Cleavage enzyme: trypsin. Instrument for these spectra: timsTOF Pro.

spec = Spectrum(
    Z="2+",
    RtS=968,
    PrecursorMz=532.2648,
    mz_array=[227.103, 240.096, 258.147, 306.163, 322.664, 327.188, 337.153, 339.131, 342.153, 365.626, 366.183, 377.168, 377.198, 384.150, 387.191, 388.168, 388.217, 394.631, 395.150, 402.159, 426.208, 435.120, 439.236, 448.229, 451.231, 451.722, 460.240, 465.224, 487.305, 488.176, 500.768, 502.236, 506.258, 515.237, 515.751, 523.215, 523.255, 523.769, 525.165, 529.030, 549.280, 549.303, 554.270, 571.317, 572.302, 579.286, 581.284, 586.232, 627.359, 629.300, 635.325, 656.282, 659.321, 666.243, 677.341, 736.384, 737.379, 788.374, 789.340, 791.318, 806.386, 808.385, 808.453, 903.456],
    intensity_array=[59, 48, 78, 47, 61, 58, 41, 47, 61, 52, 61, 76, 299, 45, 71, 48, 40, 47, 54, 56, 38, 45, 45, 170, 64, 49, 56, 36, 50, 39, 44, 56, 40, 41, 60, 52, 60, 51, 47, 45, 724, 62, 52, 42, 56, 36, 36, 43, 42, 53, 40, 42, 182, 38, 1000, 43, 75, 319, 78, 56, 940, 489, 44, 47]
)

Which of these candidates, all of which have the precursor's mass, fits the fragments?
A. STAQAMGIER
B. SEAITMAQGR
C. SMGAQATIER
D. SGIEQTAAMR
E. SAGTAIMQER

Option D. Number of matched b and y ions: 0 for A, 0 for B, 0 for C, 10 for D and 0 for E.

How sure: confident, 99%
Interpreted peaks:
- 306.163: y2+
- 377.198: y3+
- 448.229: y4+
- 549.280: y5+
- 677.341: y6+
- 806.386: y7+
- 460.240: y8++
- 258.147: b3+
- 387.191: b4+
- 515.237: b5+
- 659.321: y6-H2O+
- 788.374: y7-H2O+
- 789.340: y7-NH3+
- 451.231: y8-H2O++
- 451.722: y8-NH3++
- 523.255: precursor-H2O++